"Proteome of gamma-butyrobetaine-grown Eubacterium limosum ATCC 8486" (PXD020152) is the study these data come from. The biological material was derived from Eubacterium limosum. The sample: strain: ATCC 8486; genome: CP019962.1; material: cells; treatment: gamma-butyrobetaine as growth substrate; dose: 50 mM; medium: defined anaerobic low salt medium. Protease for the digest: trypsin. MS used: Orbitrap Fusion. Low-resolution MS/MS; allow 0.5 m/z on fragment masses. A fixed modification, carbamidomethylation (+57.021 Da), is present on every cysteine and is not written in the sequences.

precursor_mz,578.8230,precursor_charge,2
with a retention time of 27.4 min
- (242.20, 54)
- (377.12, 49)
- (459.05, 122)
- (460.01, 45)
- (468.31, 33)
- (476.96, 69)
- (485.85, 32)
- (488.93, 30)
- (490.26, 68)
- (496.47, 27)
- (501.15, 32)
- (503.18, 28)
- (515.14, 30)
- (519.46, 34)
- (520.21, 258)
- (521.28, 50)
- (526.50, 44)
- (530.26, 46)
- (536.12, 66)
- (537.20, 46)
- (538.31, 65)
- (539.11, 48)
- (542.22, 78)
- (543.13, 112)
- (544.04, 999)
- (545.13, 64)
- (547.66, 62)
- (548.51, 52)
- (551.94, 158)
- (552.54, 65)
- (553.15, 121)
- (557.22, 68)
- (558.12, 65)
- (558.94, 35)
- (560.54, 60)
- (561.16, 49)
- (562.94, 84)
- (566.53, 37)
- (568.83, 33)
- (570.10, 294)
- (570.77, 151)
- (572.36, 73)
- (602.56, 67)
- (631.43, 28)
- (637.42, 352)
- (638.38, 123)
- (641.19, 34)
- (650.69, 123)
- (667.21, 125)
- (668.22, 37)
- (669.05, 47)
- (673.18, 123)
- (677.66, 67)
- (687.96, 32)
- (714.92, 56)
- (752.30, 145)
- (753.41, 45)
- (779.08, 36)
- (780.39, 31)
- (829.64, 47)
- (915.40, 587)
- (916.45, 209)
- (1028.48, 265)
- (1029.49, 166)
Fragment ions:
* 490.26 = y4
* 637.42 = y5
* 752.30 = y6
* 915.40 = y7
* 1028.48 = y8
* 242.20 = b2
* 520.21 = b4
* 667.21 = b5
* 780.39 = b6
* 503.18 = b4-NH3
* 570.10 = prec-H2O 2+
* 570.77 = prec-NH3 2+
* 521.28 = b4 13C
* 638.38 = y5 13C
* 668.22 = b5 13C
* 753.41 = y6 13C
* 916.45 = y7 13C
* 1029.49 = y8 13C
Best match: KIYDFITTR, probability 0.99
Formula: C54H85N13O15
Matched intensity: 45%
Bonds covered: 6 of 8
Residues the ladder does not order: T7-R9